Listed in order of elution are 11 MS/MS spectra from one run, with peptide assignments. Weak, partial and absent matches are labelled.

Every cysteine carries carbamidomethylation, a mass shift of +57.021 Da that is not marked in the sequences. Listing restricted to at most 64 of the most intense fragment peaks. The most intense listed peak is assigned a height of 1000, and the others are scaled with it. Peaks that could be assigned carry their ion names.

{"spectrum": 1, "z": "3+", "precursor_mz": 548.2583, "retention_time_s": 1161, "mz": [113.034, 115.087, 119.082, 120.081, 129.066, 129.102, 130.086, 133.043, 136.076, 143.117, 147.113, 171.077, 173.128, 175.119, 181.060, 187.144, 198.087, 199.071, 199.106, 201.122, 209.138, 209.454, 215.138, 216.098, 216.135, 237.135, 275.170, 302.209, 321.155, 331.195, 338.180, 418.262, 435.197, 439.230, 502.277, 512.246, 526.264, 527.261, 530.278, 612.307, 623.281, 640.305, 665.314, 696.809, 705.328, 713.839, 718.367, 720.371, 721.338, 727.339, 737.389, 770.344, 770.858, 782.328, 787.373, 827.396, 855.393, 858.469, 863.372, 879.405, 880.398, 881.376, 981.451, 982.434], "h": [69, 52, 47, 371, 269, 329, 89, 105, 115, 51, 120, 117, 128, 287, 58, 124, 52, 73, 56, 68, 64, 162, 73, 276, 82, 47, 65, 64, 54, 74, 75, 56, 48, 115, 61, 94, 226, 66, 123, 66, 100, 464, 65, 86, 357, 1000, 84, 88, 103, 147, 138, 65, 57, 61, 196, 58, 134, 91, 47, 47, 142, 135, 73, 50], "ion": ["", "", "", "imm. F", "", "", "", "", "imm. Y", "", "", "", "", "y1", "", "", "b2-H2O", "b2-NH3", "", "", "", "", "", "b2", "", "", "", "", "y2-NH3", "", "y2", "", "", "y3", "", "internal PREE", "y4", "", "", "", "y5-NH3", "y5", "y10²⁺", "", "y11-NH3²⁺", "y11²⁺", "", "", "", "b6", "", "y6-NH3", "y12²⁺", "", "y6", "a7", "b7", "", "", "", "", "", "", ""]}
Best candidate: TNPREEQFNSTYR as its M+1 isotope (prob. 99%)
Matched intensity: 53%
Neutral mass: 1641.753 Da (M+1 peak)
Residues the ladder does not order: R4-E6

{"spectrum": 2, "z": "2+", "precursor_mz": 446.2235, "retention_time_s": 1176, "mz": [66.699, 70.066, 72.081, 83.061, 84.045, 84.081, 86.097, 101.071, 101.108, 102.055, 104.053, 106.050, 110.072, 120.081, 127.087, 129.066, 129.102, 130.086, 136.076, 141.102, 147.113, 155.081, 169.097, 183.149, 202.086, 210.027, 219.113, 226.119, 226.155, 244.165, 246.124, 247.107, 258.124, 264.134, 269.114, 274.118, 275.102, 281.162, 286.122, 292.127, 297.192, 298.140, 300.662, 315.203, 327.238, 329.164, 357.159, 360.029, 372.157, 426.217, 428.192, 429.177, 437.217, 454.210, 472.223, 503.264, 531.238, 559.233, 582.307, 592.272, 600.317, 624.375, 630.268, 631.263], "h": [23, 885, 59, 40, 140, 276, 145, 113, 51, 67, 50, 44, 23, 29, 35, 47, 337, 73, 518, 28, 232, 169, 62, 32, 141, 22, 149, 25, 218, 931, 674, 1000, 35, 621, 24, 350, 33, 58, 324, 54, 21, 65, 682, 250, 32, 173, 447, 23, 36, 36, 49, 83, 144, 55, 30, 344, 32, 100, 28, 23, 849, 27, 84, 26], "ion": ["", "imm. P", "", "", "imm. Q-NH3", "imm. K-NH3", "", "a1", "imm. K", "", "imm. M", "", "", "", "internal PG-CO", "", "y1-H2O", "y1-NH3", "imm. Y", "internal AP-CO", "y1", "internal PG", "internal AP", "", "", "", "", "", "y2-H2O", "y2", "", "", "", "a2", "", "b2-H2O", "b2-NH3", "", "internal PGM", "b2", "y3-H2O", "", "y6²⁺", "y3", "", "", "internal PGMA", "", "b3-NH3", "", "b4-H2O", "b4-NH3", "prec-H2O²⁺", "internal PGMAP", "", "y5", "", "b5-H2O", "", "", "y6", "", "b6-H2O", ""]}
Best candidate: QYPGMAPK (prob. 99%)
Precursor error: +0.5 ppm
Matched intensity: 73%
Neutral mass: 890.432 Da
Termini: one end was not made by the enzyme
Residues the ladder does not order: Q1-Y2, G4-M5

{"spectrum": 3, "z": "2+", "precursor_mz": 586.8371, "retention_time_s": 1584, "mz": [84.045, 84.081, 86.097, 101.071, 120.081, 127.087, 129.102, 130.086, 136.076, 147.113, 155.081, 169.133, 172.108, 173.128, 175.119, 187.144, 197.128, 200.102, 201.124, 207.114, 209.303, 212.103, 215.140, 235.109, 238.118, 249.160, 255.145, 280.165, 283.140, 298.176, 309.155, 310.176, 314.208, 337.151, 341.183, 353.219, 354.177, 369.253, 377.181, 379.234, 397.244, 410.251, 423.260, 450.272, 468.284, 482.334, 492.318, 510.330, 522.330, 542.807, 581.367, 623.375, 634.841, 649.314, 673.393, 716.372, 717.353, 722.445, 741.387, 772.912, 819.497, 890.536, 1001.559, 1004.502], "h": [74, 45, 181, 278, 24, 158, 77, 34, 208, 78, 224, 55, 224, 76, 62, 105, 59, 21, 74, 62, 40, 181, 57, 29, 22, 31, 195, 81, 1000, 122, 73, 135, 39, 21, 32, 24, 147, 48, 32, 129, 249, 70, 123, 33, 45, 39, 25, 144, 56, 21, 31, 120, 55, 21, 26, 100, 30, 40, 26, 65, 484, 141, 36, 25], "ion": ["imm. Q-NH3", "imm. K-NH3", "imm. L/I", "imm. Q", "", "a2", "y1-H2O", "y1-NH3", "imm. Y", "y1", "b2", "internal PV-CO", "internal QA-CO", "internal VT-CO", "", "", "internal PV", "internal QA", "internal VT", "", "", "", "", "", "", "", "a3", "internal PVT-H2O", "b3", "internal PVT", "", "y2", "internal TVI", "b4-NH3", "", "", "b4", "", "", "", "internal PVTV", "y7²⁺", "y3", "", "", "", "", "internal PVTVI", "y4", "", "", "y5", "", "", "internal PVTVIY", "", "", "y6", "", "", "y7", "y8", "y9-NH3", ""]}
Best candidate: (+26.02)-AGQAPVTVIYK (prob. 85%)
Precursor error: -0.4 ppm
Matched intensity: 78%
Neutral mass: 1171.660 Da
Residues the ladder does not order: A1-G2

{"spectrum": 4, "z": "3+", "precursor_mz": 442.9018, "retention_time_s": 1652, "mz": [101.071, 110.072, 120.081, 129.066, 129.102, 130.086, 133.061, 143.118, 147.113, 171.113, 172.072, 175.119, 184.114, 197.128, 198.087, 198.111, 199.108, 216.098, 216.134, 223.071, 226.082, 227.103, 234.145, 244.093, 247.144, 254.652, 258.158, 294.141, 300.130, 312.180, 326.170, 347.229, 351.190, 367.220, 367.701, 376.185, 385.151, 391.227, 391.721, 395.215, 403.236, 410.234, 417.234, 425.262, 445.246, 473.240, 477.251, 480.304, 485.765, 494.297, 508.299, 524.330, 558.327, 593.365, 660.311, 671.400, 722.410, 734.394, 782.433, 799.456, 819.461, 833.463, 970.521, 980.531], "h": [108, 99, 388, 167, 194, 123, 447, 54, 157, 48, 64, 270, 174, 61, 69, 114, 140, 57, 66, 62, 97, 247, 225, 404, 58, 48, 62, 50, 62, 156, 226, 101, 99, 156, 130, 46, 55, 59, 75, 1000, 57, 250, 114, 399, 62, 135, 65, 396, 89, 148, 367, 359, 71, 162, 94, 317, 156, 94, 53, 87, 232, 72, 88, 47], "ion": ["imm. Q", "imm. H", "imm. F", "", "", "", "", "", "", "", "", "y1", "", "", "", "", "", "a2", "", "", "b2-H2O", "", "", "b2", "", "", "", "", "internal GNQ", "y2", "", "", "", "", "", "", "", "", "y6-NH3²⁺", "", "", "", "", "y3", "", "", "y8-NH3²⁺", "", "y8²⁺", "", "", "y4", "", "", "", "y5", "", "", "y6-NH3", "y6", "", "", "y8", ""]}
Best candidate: N(+0.98)QIGNQFVLHR (prob. 80%); else NQ(+0.98)IGNQFVLHR (prob. 15%)
The fragments leave the site open.
Neutral mass: 1325.684 Da

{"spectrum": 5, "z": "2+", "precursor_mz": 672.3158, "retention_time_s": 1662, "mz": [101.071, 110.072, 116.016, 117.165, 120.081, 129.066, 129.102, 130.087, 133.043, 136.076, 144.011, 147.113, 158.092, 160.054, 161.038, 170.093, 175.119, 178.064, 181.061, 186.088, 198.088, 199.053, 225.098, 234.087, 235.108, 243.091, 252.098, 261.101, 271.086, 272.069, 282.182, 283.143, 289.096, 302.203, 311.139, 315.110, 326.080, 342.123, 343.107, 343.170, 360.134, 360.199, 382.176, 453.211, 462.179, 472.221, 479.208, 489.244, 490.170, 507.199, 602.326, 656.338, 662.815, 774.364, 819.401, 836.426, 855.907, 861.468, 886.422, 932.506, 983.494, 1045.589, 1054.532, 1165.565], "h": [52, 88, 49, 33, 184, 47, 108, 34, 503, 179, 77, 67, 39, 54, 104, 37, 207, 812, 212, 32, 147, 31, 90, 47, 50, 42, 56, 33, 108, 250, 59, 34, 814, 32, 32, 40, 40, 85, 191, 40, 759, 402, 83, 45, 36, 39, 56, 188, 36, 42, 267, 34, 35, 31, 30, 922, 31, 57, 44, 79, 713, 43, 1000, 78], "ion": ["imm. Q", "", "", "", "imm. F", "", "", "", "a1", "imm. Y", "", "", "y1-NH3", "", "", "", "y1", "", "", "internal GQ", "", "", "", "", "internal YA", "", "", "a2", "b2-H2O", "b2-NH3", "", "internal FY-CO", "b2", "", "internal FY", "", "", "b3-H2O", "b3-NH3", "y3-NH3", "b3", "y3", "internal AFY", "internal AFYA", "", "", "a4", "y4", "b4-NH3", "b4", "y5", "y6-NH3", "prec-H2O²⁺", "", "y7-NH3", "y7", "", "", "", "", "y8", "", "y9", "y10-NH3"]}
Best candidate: CQAFYALEGQR as its M+1 isotope (prob. 99%)
Matched intensity: 74%
Neutral mass: 1342.617 Da (M+1 peak)
Residues the ladder does not order: C1-Q2, Y5-A6, G9-Q10

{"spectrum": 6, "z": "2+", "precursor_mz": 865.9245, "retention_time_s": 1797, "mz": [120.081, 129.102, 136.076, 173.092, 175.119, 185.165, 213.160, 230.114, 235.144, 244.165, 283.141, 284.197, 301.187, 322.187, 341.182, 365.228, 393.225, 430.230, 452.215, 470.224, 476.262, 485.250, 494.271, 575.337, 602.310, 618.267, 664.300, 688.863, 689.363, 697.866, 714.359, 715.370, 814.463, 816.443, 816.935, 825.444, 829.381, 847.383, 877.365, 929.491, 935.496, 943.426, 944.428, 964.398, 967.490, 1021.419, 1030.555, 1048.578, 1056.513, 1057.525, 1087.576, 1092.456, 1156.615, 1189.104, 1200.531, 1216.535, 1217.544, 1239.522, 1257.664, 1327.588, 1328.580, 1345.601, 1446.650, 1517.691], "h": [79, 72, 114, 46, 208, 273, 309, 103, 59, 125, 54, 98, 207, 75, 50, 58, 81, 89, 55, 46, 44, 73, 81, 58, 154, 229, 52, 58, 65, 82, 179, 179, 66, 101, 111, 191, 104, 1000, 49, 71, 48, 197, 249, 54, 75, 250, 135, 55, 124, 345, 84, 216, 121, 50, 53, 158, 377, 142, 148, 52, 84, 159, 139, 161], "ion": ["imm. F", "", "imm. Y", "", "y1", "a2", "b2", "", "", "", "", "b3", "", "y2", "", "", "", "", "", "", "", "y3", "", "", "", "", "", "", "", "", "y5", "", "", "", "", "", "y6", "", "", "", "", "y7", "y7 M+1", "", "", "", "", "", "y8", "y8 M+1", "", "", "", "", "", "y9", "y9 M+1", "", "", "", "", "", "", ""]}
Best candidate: VLATQCLNDTQYFR as its M+2 isotope (prob. 85%); else VLATQ(+0.98)CLNDTQYFR as its M+1 isotope (prob. 10%)
Either deamidation, or the instrument picked a heavier isotope.
Matched intensity: 34%
Neutral mass: 1729.834 Da (M+2 peak)
Residues the ladder does not order: V1-L2, T4-Q5, T10-Q11

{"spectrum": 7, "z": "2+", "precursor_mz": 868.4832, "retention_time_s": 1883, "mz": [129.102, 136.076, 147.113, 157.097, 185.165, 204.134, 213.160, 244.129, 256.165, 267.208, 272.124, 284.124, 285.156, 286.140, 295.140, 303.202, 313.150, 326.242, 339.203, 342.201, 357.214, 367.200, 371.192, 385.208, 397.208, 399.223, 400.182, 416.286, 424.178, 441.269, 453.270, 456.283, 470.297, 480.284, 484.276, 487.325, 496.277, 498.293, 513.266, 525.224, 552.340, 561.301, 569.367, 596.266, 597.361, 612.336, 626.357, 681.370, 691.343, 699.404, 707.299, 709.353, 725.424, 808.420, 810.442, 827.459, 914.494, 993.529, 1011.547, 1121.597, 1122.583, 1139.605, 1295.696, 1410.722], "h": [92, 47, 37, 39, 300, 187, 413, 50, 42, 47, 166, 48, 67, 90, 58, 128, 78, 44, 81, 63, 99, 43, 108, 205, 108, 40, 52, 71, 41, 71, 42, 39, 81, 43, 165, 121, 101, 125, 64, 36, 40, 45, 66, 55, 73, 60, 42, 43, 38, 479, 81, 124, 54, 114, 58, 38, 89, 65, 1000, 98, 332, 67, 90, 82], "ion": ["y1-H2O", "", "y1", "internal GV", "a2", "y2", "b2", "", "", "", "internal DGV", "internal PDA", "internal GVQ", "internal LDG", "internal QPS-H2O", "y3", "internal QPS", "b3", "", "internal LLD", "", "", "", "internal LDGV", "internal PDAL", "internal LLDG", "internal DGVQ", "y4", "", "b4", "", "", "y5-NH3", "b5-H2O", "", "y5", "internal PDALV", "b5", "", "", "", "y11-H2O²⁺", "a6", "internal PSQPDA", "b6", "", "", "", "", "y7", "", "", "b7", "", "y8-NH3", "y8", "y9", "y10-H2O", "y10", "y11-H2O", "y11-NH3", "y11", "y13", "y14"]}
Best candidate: VLLDGVQPSQPDALVGK (prob. 75%)
Neutral mass: 1734.952 Da

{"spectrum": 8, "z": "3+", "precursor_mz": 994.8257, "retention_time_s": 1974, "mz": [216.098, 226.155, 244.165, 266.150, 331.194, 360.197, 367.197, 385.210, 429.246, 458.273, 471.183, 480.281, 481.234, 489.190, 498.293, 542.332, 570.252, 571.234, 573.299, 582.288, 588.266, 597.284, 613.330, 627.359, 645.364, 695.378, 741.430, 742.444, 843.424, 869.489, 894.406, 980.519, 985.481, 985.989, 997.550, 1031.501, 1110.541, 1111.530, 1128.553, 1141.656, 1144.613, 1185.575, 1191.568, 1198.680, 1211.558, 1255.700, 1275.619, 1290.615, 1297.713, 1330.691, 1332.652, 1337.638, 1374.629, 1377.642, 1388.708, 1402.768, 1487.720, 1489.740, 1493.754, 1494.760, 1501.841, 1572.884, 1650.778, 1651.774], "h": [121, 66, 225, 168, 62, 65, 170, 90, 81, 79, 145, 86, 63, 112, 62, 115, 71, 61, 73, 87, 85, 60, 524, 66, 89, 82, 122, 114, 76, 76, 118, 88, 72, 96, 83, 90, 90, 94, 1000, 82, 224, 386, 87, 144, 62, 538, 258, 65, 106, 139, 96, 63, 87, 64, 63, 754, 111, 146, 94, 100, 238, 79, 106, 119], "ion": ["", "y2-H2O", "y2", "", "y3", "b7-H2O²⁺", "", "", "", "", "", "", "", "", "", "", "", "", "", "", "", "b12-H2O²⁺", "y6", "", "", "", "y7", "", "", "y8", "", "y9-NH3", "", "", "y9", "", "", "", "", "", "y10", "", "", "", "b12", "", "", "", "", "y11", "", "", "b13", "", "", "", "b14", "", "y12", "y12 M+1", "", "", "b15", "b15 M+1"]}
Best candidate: ASQSLLHSN(+0.98)GNTYLYWFQQKPGQSPK as its M+2 isotope (prob. 65%); else ASQSLLHSNGN(+0.98)TYLYWFQQKPGQSPK as its M+2 isotope (prob. 15%); else ASQ(+0.98)SLLHSNGNTYLYWFQQKPGQSPK as its M+2 isotope (prob. 5%)
Protein: Ig-like domain-containing protein (A0A452SNW2)
Neutral mass: 2981.455 Da (M+2 peak)

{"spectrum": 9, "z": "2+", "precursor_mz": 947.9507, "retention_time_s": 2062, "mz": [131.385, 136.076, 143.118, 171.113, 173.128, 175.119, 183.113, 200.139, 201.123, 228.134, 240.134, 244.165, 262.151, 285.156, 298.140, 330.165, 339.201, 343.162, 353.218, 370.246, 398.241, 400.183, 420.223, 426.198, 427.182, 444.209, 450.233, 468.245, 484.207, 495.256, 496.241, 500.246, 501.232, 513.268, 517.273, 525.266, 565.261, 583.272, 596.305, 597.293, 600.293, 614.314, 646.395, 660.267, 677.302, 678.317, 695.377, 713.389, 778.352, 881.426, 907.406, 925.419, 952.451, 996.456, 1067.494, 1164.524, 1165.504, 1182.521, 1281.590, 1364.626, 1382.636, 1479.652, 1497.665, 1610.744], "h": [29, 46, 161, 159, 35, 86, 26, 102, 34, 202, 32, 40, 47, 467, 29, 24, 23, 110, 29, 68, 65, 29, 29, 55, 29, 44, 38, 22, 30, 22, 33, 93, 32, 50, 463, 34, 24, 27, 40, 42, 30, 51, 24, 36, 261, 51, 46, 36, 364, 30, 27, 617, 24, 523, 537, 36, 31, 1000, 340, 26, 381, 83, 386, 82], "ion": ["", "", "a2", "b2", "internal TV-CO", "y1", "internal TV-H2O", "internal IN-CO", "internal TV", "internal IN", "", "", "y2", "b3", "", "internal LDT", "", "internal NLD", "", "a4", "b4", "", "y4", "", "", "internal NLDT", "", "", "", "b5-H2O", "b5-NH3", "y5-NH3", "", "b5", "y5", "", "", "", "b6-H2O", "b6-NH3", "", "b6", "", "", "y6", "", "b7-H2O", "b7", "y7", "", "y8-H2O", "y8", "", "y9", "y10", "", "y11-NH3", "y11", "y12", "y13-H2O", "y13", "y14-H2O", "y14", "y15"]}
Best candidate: GINLDTVDAAFTCPGTSR (prob. 99%)
Precursor error: -1.2 ppm
Matched intensity: 90%
Neutral mass: 1893.887 Da
Termini: one end was not made by the enzyme
Residues the ladder does not order: G1-I2, G15-T16

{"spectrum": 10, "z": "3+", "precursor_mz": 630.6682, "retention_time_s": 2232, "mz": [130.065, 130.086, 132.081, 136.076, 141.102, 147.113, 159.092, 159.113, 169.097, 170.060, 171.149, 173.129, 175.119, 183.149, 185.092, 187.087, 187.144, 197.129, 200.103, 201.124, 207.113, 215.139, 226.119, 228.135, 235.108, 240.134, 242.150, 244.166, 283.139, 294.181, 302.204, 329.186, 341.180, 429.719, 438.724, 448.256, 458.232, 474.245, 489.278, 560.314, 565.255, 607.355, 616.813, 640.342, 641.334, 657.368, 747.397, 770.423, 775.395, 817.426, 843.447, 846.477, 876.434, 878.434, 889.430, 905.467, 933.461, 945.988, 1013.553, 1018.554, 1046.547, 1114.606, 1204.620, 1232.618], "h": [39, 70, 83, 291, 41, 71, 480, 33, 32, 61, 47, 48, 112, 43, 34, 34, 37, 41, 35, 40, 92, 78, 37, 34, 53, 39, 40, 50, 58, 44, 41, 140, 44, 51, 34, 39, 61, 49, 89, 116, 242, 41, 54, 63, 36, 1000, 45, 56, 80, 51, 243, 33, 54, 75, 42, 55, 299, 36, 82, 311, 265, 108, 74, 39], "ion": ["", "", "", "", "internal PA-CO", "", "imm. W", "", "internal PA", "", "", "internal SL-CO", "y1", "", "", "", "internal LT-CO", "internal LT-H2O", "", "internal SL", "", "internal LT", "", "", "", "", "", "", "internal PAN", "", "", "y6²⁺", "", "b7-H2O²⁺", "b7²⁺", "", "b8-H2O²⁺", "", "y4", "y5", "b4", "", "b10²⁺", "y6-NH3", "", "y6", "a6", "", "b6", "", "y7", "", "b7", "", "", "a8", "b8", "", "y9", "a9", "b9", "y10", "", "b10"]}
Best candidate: RFTCPLTGLWPANSLR as its M+1 isotope (prob. 99%)
Matched intensity: 70%
Neutral mass: 1888.983 Da (M+1 peak)
Residues the ladder does not order: R1-C4, P5-L6, N13-L15

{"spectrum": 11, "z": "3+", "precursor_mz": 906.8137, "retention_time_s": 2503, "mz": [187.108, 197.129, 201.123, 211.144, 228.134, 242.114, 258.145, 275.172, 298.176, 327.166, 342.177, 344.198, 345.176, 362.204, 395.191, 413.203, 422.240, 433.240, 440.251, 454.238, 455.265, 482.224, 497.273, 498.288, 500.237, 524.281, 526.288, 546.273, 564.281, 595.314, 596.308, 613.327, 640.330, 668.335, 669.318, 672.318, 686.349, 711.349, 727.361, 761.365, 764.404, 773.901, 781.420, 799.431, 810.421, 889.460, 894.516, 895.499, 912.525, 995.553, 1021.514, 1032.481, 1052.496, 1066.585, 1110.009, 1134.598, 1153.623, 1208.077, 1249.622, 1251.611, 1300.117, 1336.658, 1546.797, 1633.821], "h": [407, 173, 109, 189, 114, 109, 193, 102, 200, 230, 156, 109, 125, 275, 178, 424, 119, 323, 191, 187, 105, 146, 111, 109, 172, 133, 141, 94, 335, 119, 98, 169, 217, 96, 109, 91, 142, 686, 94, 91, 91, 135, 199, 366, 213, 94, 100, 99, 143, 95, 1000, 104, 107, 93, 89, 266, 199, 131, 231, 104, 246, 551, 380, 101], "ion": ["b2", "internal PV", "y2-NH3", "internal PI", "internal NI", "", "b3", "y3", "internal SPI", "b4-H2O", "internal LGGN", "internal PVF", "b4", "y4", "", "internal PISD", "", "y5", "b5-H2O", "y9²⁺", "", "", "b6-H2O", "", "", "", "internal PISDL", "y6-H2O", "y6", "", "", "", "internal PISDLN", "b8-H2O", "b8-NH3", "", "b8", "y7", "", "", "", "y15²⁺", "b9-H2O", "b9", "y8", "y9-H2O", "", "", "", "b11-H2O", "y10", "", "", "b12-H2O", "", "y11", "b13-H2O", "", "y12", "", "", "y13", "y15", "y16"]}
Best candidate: SVASLGGNIITASPISDLNPVFMASGAK as its M+1 isotope (prob. 99%)
Matched intensity: 76%
Neutral mass: 2717.419 Da (M+1 peak)
Residues the ladder does not order: S1-V2, L5-N8, I10-A12, P14-I15, G26-K28

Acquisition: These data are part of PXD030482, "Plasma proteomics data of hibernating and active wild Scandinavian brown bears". Sample species: Ursus arctos arctos. Plasma proteomics of wild subadult Scandinavian brown bears sampled during hibernation (winter) and in the active state (summer). Paired winter and summer samples from the same bears allow identification of proteins linked to hibernation physiology. Experimental condition: material: blood plasma (EDTA); extract: 50K MWCO filter permeate. The sample was digested using trypsin. Instrument: Q Exactive HF; fragmentation: HCD.